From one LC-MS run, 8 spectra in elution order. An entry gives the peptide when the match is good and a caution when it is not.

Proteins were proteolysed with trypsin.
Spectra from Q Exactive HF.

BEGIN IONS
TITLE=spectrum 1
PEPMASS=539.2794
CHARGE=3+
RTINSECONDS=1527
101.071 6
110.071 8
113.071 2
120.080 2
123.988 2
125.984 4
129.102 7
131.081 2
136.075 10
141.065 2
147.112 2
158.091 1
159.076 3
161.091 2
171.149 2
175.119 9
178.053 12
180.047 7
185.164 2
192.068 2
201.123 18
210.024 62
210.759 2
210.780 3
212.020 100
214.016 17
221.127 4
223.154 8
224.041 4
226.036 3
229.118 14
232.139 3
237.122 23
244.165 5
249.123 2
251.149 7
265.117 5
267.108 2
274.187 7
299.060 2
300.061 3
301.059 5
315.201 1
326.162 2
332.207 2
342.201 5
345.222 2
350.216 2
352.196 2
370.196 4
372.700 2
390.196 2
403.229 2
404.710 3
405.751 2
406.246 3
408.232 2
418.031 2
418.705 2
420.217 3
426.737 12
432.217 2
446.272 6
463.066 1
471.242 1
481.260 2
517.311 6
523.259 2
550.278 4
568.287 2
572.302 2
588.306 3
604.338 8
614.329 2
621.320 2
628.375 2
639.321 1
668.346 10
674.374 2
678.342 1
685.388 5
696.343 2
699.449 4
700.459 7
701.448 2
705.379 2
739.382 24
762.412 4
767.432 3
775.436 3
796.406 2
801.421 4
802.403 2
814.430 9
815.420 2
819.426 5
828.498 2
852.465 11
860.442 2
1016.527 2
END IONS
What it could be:
- HIVMSAGTGGTSATLGR, probability 99%
Matched intensity: 18%
Backbone bonds with an ion: 15 of 16
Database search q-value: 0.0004
Residues the ladder does not order: H1-I2
Fragment ions: 668.346 -> a7, 175.119 -> y1, 110.071 -> H immonium, 604.338 -> y6, 223.154 -> a2, 251.149 -> b2, 517.311 -> y5, 446.272 -> y4, 819.426 -> y9, 801.421 -> y9-H2O, 762.412 -> y8, 550.278 -> b5-H2O, 232.139 -> y2, 350.216 -> b3, 481.260 -> b4, 696.343 -> b7, 390.196 -> b8-H2O^2, 705.379 -> y7, 418.705 -> b9-H2O^2, 345.222 -> y3, 621.320 -> b6-H2O, 372.700 -> y8-H2O^2, 332.207 -> b3-H2O, 568.287 -> b5, 802.403 -> y9-NH3, 678.342 -> b7-H2O, 639.321 -> b6, 158.091 -> y1-NH3

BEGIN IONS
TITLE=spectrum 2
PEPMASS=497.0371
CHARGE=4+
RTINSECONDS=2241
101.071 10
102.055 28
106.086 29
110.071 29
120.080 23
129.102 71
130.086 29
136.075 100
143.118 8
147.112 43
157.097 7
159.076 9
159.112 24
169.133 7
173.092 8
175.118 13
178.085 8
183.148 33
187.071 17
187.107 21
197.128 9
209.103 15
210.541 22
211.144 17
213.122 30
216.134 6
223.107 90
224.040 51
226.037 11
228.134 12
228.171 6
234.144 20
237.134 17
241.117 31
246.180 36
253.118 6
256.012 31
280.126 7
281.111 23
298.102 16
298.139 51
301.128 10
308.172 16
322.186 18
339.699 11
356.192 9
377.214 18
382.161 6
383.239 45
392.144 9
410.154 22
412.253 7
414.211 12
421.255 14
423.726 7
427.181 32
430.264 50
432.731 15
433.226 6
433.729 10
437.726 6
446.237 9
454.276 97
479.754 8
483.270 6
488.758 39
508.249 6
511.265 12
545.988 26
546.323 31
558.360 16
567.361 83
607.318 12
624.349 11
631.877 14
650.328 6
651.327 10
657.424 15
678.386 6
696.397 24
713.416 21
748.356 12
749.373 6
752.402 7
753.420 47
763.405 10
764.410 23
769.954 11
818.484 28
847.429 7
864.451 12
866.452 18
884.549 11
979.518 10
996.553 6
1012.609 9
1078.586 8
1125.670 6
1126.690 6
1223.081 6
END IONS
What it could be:
- VSYPIYHIQNIVKPVSK, probability 99%
Matched intensity: 31%
Backbone bonds with an ion: 12 of 16
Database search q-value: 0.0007
Residues the ladder does not order: V1-S2, H7-I8, N10-I11, P14-V15
Fragment ions: 136.075 -> Y immonium, 129.102 -> y1-H2O, 430.264 -> y4, 147.112 -> y1, 546.323 -> y14^3 iso1, 130.086 -> y1-NH3, 110.071 -> H immonium, 818.484 -> y14^2, 545.988 -> y14^3, 159.112 -> a2, 187.107 -> b2, 713.416 -> y12^2, 234.144 -> y2, 558.360 -> y5, 657.424 -> y6, 631.877 -> y11^2, 414.211 -> internal IYH, 511.265 -> internal PIYH, 624.349 -> internal PIYHI, 884.549 -> y8, 769.954 -> y13^2, 101.071 -> Q immonium, 1012.609 -> y9, 356.192 -> internal IQN, 412.253 -> y4-H2O, 752.402 -> internal PIYHIQ, 216.134 -> y2-H2O

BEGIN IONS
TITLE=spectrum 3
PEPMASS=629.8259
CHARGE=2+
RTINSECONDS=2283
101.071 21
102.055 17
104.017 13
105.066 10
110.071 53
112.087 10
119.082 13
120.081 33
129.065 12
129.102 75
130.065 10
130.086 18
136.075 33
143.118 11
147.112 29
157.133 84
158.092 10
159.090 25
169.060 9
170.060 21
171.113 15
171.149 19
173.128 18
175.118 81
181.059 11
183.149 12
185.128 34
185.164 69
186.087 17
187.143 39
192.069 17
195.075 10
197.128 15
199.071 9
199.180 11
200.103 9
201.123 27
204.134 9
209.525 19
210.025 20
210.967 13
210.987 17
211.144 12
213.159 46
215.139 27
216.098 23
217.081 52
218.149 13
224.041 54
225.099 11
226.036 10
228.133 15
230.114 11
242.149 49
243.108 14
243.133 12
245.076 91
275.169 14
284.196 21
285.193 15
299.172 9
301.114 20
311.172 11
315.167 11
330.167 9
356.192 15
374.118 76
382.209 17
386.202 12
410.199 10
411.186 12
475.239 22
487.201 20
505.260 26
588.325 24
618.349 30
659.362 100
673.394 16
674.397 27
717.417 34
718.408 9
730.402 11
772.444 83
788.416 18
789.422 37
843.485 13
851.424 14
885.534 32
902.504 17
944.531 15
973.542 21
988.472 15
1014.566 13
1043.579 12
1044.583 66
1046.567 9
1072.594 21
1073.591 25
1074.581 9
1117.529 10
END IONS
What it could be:
- DEELIALYHR, probability 50%
- DEELLALYHR, probability 50%
Fragment ions for the leading candidate: 659.362 -> y5, 245.076 -> b2, 772.444 -> y6, 175.118 -> y1, 374.118 -> b3, 110.071 -> H immonium, 217.081 -> a2, 136.075 -> Y immonium, 885.534 -> y7, 588.325 -> y4, 475.239 -> y3, 487.201 -> b4, 102.055 -> E immonium, 1014.566 -> y8, 158.092 -> y1-NH3, 112.087 -> R-NH3 immonium

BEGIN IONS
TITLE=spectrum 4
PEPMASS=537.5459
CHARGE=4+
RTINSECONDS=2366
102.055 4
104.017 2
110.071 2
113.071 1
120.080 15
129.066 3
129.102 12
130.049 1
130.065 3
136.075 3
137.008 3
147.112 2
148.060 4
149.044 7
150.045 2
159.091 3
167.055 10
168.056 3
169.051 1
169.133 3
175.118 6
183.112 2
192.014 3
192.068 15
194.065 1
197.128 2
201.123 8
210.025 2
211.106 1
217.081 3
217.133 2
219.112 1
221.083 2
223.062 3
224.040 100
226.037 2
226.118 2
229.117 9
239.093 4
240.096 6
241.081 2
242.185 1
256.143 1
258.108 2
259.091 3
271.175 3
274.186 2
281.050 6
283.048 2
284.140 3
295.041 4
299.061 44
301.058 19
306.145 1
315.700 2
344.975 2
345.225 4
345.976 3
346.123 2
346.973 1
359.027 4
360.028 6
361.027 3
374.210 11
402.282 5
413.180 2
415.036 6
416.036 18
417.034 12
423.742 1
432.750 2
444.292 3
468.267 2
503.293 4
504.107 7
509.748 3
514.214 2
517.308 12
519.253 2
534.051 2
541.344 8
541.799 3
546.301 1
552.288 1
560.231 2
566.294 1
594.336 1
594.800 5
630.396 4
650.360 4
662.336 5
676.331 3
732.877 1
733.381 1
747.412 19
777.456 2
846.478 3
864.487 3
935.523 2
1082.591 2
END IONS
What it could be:
- LTTLHEEHGIGYLAAPVLGR, probability 90%
Matched intensity: 9%
Backbone bonds with an ion: 9 of 19
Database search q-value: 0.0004
Residues the ladder does not order: L1-G9, L18-G19
Fragment ions: 541.344 -> y5, 175.118 -> y1, 594.800 -> b11^2, 345.225 -> y3, 102.055 -> E immonium, 444.292 -> y4, 676.331 -> b12^2, 136.075 -> Y immonium, 271.175 -> y5^2, 509.748 -> b9^2, 197.128 -> b2-H2O, 110.071 -> H immonium, 566.294 -> b10^2, 733.381 -> b13^2 iso1, 732.877 -> b13^2

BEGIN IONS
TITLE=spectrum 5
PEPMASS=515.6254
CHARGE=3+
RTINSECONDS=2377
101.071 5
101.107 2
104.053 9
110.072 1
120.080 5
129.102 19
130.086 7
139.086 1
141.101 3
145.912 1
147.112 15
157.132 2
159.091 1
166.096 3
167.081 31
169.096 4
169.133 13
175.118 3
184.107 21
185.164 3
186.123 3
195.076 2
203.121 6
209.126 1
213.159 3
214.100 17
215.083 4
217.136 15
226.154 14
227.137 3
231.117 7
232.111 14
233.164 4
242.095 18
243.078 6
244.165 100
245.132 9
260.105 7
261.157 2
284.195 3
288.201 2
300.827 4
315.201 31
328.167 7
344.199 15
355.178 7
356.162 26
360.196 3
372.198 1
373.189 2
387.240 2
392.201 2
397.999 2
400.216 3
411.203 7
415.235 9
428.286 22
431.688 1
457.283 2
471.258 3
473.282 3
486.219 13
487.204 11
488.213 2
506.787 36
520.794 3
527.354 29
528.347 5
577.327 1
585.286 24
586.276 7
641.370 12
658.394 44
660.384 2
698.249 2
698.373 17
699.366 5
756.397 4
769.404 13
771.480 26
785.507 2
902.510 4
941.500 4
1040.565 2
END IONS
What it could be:
- LMFIVGKDPAIANR, probability 90%
Matched intensity: 10%
Backbone bonds with an ion: 9 of 13
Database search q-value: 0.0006
Residues the ladder does not order: L1-M2, G6-K7, P9-A10, A12-N13
Fragment ions: 217.136 -> a2, 641.370 -> y6, 245.132 -> b2, 104.053 -> M immonium, 120.080 -> F immonium, 941.500 -> y9, 756.397 -> y7, 520.794 -> y10^2, 473.282 -> y4, 175.118 -> y1, 471.258 -> y9^2, 360.196 -> y3, 392.201 -> b3, 1040.565 -> y10, 101.107 -> K immonium, 577.327 -> y11^2
Looks chimeric with: QMIMVLAPK (2+), giving 147.112 -> y1, 244.165 -> y2, 260.105 -> b2, 315.201 -> y3, 373.189 -> b3, 428.286 -> y4, 527.354 -> y5, 658.394 -> y6, 771.480 -> y7, 902.510 -> y8

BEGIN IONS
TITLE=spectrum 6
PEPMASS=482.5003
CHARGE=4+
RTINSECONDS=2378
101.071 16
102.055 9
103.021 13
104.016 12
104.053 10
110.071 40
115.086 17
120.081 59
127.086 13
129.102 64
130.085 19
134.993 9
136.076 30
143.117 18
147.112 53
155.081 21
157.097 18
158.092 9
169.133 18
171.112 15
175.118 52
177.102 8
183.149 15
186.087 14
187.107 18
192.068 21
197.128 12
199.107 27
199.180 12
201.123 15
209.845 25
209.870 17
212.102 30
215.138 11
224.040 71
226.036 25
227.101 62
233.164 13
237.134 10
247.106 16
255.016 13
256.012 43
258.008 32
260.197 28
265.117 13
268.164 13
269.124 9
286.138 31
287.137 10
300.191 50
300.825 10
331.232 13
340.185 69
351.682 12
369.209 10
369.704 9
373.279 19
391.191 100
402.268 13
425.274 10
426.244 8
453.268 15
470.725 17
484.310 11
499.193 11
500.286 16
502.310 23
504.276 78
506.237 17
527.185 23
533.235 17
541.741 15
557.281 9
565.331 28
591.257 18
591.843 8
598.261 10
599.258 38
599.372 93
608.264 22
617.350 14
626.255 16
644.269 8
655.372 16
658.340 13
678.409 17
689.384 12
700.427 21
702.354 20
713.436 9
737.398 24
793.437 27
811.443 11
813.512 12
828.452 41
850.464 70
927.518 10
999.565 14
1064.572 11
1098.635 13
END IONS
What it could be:
- EYDHVKDVNDLPELLK, probability 90%
Matched intensity: 28%
Backbone bonds with an ion: 6 of 15
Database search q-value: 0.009
Residues the ladder does not order: E1-V5, K6-D10, P12-E13
Fragment ions: 599.372 -> y5, 340.185 -> internal LPE, 129.102 -> y1-H2O, 147.112 -> y1, 300.191 -> y5^2, 110.071 -> H immonium, 599.258 -> b10-H2O^2, 136.076 -> Y immonium, 260.197 -> y2, 527.185 -> b4-H2O, 608.264 -> b10^2, 373.279 -> y3, 130.085 -> y1-NH3, 626.255 -> b5-H2O, 541.741 -> b9-H2O^2, 453.268 -> internal LPEL, 265.117 -> a2, 484.310 -> y4-H2O, 102.055 -> a1, 644.269 -> b5
Looks chimeric with: LGDLYAALK (2+), giving 171.112 -> b2, 286.138 -> b3, 331.232 -> y3, 402.268 -> y4, 565.331 -> y5, 793.437 -> y7, 850.464 -> y8

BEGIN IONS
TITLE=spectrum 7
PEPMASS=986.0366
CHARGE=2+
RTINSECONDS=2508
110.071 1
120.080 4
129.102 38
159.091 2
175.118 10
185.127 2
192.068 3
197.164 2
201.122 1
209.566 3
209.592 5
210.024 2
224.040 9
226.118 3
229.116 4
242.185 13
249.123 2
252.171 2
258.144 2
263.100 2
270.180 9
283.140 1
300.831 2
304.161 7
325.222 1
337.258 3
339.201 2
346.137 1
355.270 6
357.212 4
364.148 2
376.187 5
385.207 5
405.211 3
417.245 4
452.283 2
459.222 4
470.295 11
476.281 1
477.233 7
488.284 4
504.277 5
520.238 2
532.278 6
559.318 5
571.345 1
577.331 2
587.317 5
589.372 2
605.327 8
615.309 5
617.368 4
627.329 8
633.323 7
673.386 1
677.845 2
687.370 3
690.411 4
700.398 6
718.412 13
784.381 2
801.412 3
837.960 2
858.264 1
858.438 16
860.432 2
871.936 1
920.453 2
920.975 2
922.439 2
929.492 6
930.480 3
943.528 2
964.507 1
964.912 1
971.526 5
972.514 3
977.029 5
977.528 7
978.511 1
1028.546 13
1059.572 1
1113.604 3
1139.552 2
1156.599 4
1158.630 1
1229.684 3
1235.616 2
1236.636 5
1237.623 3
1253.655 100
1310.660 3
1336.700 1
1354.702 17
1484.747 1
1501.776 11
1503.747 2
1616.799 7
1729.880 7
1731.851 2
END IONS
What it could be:
- IKLDFTPQGLGNQAAIER, probability 99%
Matched intensity: 67%
Backbone bonds with an ion: 17 of 17
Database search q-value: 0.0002
Residues the ladder does not order: none
Fragment ions: 1253.655 -> y12, 1354.702 -> y13, 858.438 -> y8, 242.185 -> b2, 718.412 -> b6, 1028.546 -> y10, 1501.776 -> y14, 470.295 -> b4, 175.118 -> y1, 627.329 -> y12^2, 977.528 -> prec-NH3^2, 477.233 -> internal LDFT, 304.161 -> y2, 1729.880 -> y16, 1616.799 -> y15, 355.270 -> b3, 700.398 -> b6-H2O, 929.492 -> y17^2, 385.207 -> internal AAIE, 504.277 -> internal KLDF, 977.029 -> prec-H2O^2, 559.318 -> y5, 1236.636 -> y12-NH3, 971.526 -> y9, 376.187 -> internal LDF, 120.080 -> F immonium, 417.245 -> y3, 1156.599 -> y11, 488.284 -> y4, 617.368 -> b5, 357.212 -> internal KLD, 229.116 -> internal LD, 801.412 -> y7, 337.258 -> b3-H2O, 687.370 -> y6, 226.118 -> internal PQ, 920.975 -> y17-NH3^2, 185.127 -> internal AI, 943.528 -> b8, 263.100 -> internal DF, 589.372 -> a5, 364.148 -> internal DFT, 249.123 -> internal FT, 452.283 -> b4-H2O, 346.137 -> internal DFT-H2O, 201.122 -> internal LD-CO, 1336.700 -> y13-H2O, 283.140 -> internal PQG, 1484.747 -> y14-NH3

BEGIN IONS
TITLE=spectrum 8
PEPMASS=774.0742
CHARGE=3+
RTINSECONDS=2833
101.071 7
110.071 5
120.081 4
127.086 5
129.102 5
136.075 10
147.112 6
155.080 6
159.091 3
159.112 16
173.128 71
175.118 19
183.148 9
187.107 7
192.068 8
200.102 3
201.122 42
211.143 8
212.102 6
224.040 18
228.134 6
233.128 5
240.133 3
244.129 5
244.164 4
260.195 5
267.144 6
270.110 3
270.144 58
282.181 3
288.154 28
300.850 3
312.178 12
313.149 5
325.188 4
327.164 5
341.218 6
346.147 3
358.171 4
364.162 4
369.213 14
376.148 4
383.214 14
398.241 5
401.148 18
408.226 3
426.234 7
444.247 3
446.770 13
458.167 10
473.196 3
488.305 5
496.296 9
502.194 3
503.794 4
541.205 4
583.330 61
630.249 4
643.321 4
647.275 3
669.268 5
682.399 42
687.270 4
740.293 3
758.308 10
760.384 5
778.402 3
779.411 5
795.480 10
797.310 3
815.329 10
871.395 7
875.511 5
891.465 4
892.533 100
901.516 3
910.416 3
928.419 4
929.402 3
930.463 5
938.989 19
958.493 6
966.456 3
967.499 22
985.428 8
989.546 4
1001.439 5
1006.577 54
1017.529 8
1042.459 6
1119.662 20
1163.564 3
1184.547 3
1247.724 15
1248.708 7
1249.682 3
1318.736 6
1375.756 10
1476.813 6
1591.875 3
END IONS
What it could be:
- SLSVGPGMDTGAQINPLVSLAHR, probability 99%
Matched intensity: 75%
Backbone bonds with an ion: 19 of 22
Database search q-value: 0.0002
Residues the ladder does not order: S1-L2, P6-M8
Fragment ions: 892.533 -> y8, 173.128 -> a2, 583.330 -> y5, 270.144 -> b3-H2O, 1006.577 -> y9, 201.122 -> b2, 682.399 -> y6, 288.154 -> b3, 967.499 -> y19^2, 1119.662 -> y10, 175.118 -> y1, 938.989 -> y18^2, 401.148 -> internal PGMD, 159.112 -> internal SV-CO, 1247.724 -> y11, 383.214 -> y3, 369.213 -> b4-H2O, 446.770 -> y8^2, 312.178 -> y2, 795.480 -> y7, 1375.756 -> y13, 183.148 -> internal PL-CO, 496.296 -> y4, 211.143 -> internal PL, 101.071 -> Q immonium, 426.234 -> b5-H2O, 187.107 -> internal SV, 155.080 -> internal GP, 1476.813 -> y14, 1318.736 -> y12, 228.134 -> internal IN, 212.102 -> internal NP, 958.493 -> y19-H2O^2, 244.129 -> internal SVG, 930.463 -> y18-NH3^2, 127.086 -> internal GP-CO, 398.241 -> y7^2, 110.071 -> H immonium, 875.511 -> y8-NH3, 358.171 -> internal TGAQ, 503.794 -> y9^2, 989.546 -> y9-NH3, 325.188 -> internal INP, 200.102 -> internal AQ, 502.194 -> internal PGMDT, 444.247 -> b5, 1591.875 -> y15